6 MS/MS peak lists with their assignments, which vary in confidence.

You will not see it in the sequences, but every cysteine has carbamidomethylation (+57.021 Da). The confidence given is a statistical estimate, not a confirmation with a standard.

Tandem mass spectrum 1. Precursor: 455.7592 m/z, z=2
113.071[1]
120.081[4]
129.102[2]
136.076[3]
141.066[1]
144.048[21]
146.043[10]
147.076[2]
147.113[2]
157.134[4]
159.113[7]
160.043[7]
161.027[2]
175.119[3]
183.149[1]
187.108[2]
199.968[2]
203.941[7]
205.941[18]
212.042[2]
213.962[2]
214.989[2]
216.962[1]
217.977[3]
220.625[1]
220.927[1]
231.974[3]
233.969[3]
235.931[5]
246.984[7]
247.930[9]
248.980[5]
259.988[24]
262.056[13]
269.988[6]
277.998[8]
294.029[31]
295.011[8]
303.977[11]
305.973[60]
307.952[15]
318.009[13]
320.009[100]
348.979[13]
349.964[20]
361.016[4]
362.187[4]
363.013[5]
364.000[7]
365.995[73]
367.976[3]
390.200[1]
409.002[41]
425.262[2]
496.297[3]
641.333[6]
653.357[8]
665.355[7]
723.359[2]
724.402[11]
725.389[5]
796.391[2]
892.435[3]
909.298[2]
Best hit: SVDLAHIR - doubtful, 25%
Labelled peaks:
mz,ion
159.11,a2
175.12,y1
187.11,b2
425.26,y3
496.30,y4
724.40,y6

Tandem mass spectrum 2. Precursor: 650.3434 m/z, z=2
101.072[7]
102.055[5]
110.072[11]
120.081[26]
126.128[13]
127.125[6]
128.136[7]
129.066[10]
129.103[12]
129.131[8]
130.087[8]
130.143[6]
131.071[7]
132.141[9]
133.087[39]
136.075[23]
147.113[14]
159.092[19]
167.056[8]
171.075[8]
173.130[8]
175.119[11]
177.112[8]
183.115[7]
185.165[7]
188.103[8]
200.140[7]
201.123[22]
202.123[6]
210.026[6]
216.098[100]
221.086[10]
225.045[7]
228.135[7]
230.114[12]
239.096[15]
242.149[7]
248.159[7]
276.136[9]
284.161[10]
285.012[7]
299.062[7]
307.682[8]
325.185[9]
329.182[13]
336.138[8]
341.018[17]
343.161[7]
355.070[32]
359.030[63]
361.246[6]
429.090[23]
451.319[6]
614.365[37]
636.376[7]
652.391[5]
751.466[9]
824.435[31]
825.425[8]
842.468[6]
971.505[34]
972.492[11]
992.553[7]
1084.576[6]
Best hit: TNIFGMFQLTK - fairly confident, 95%
Labelled peaks:
mz,ion
101.07,Imm-Q
120.08,Imm-F
129.10,y1-H2O
130.09,y1-NH3
147.11,y1
188.10,a2
216.10,b2
248.16,y2
329.18,b3
336.14,FGM internal
361.25,y3
636.38,y5
824.44,y7
971.51,y8

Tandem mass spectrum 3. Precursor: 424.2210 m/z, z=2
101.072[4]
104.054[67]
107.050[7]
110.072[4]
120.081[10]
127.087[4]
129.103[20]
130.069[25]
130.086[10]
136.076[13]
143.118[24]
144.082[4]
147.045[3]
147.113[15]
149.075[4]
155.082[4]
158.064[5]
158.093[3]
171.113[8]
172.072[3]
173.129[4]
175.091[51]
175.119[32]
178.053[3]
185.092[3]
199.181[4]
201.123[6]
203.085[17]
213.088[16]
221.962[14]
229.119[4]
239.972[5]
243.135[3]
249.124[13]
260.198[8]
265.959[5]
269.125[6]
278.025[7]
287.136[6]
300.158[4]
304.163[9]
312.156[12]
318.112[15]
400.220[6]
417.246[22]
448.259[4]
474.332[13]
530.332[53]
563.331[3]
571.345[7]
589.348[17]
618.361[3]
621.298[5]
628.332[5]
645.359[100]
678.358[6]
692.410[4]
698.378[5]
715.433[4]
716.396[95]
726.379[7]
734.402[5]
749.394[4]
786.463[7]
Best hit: MADLLER - fairly confident, 95%
Labelled peaks:
mz,ion
104.05,Imm-M
158.09,y1-NH3
175.09,a2
175.12,y1
201.12,DL-CO internal
203.09,b2
229.12,DL internal
243.14,LE internal
287.14,y2-NH3
300.16,ADL internal
304.16,y2
318.11,b3
400.22,y3-NH3
417.25,y3
530.33,y4
628.33,y5-NH3
645.36,y5
716.40,y6

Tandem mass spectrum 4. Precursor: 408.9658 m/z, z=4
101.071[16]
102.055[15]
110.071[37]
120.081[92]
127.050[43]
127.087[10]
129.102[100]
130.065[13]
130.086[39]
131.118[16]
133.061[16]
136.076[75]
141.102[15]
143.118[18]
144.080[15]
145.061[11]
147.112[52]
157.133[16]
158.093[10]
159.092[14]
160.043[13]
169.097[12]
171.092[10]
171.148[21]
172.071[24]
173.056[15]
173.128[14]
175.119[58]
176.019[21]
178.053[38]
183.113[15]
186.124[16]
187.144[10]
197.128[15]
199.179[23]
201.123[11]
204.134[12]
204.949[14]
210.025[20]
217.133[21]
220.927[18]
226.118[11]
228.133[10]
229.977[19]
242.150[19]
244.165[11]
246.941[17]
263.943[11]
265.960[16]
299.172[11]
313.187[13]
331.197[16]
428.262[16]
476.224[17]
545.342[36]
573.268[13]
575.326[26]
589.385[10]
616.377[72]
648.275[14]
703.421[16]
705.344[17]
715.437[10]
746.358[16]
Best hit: GDGRFDVGNVAELKR - fairly confident, 90%
Labelled peaks:
mz,ion
102.06,Imm-E
120.08,Imm-F
145.06,a2
158.09,y1-NH3
173.06,b2
175.12,y1
476.22,DGRF internal
545.34,y4
616.38,y5
648.28,b6

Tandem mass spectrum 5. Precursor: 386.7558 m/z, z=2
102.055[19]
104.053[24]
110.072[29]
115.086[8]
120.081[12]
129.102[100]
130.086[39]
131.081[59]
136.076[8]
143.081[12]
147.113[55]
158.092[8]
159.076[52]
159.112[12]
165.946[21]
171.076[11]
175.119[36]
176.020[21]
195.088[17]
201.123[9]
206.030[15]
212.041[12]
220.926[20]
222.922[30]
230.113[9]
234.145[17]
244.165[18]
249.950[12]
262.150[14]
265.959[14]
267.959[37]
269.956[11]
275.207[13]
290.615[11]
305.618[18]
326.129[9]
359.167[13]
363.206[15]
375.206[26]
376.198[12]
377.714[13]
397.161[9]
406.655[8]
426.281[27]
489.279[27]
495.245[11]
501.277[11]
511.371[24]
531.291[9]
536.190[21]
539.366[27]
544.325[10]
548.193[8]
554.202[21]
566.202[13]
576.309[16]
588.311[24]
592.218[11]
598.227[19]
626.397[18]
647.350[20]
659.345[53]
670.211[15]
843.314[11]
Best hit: not identified

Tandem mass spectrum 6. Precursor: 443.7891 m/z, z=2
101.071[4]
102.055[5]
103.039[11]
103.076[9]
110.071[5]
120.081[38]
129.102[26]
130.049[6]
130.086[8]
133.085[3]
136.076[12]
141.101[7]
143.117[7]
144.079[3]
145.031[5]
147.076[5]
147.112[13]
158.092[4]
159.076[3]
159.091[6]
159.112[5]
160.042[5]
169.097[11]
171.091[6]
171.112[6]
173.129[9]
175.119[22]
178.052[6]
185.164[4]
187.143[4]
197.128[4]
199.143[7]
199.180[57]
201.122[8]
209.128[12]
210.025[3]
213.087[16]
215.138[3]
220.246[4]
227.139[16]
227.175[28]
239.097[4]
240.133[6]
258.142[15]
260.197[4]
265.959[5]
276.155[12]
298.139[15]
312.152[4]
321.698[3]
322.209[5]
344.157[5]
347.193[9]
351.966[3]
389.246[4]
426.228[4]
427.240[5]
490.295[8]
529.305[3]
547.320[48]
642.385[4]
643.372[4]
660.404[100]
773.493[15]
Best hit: LLLGTLTR - confident, 98%
Labelled peaks:
mz,ion
143.12,LG-CO internal
158.09,y1-NH3
159.08,GT internal
171.11,LG internal
175.12,y1
187.14,TL-CO internal
197.13,TL-H2O internal
199.18,a2
215.14,TL internal
227.18,b2
321.70,y6-H2O++
490.30,y4
529.31,y5-H2O
547.32,y5
643.37,y6-NH3
660.40,y6
773.49,y7

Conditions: Digestion: trypsin. Note that fragments of known charge are reported as if singly charged.